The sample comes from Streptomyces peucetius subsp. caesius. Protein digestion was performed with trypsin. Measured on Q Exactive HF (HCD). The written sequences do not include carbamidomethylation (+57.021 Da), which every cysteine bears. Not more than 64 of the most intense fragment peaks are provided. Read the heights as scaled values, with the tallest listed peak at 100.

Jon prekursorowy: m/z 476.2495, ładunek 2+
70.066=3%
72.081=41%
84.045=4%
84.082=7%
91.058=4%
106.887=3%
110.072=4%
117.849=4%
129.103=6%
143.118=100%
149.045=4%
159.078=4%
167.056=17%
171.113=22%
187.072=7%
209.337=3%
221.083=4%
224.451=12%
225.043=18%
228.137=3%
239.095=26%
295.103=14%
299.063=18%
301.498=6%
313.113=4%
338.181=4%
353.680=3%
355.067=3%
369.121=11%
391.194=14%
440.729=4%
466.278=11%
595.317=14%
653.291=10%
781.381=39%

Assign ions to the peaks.
466.278: y3+ +YRK
595.317: y4+ +E
781.381: y6+ +GE
391.194: y6++
440.729: y7++ +V
171.113: b2+ +AV
228.137: b3+ +G
129.103: y1-H2O+
353.680: y5-H2O++
143.118: a2+
159.078: GE-CO internal
187.072: GE internal
72.081: imm(V)
84.045: imm(E-H2O)
84.082: imm(K-NH3)

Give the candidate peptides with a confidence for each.
AVGEEYRK
Conf.: secure
Competing matches: none found